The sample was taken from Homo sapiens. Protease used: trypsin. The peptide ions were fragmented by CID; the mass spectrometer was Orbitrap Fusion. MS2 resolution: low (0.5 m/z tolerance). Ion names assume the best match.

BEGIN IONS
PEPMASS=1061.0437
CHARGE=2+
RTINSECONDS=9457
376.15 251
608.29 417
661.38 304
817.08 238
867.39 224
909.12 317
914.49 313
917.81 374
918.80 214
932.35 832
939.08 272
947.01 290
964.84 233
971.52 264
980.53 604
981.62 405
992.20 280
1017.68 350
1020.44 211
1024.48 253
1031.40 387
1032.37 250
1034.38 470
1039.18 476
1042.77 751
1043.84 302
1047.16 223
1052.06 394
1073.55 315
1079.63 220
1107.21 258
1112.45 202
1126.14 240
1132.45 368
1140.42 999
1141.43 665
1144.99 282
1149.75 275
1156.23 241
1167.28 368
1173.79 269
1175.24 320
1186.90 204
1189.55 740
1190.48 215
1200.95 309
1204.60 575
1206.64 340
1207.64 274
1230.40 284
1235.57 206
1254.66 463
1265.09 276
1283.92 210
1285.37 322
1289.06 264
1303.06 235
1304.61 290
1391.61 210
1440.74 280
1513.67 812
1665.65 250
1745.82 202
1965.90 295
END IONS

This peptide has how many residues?
14 residues.

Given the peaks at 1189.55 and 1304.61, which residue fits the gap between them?
They sit 115.06 apart, and that matches aspartate (D) (residue mass 115.03).

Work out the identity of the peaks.
y_1 +K[TMT6plex]: 376.15
y_3 +MT: 608.29
y_6 +FTD: 971.52
y_8 +FA: 1189.55
y_9 +D: 1304.61
y_10 +S: 1391.61
y_12 +NC[Carbamidomethyl]: 1665.65
b_6: 932.35
b_7 +F: 1079.63
b_11: 1513.67
b_13 +MT: 1745.82
y_7-H2O: 1024.48
b_6-H2O: 914.49
prec-H2O²⁺: 1052.06
y_8 isotope: 1190.48

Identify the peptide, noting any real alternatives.
[TMT6plex]-LLNC[Carbamidomethyl]SDFAFTDMTK[TMT6plex]
Match confidence: secure, 99%
Not ruled out: none

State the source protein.
Vacuolar protein sorting-associated protein 33B (VPS33B, Q9H267), residues 543 to 556.